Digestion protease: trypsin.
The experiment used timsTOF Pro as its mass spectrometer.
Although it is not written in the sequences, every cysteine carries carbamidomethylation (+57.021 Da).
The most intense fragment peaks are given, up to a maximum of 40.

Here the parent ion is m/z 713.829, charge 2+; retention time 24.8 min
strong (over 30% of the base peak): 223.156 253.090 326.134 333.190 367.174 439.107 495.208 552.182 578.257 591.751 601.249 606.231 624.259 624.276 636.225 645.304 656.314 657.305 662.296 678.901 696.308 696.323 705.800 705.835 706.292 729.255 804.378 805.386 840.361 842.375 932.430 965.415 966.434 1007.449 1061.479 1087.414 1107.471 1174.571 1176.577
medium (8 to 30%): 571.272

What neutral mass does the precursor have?
(m/z − 1.00728) × 2 = 1425.643 Da.

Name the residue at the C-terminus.
Residue: lysine (K).

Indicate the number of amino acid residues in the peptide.
Its length is 11 residues.

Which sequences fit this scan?
DHLEQNLDEWK
Assignment confidence: very high, 99%
Alternative assignments: n/a

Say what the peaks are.
253.090 [b2+], 333.190 [y2+], 495.208 [b4+], 656.314 [y10++], 804.378 [y6+], 805.386 [y6+ M+1], 932.430 [y7+], 965.415 [b8+], 1061.479 [y8+], 1174.571 [y9+]

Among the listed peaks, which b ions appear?
b2, b4 and b8.

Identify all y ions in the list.
y2, y6, y7, y8, y9 and y10.